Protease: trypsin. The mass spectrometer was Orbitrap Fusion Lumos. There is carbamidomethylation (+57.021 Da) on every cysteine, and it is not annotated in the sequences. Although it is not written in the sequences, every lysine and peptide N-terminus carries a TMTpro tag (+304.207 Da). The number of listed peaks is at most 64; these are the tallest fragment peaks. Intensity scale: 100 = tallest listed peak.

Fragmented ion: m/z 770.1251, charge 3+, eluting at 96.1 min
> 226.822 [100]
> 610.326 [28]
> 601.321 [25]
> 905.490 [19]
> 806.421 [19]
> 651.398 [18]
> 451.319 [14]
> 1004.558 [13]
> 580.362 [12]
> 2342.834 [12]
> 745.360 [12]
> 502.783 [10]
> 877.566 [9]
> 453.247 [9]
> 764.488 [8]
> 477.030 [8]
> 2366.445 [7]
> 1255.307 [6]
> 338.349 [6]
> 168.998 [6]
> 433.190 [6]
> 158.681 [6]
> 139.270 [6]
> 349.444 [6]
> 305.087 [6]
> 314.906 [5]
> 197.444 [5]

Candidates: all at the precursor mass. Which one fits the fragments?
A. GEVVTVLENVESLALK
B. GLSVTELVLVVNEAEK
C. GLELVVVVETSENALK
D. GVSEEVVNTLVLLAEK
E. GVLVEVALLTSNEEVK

The answer is D. The counts of b and y ions that match are 1 for A, 3 for B, 1 for C, 8 for D and 1 for E.

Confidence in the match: confident, 99%
Assigned peaks: 451.319 is y1, 580.362 is y2, 651.398 is y3, 764.488 is y4, 806.421 is b5, 877.566 is y5, 905.490 is b6, 1004.558 is b7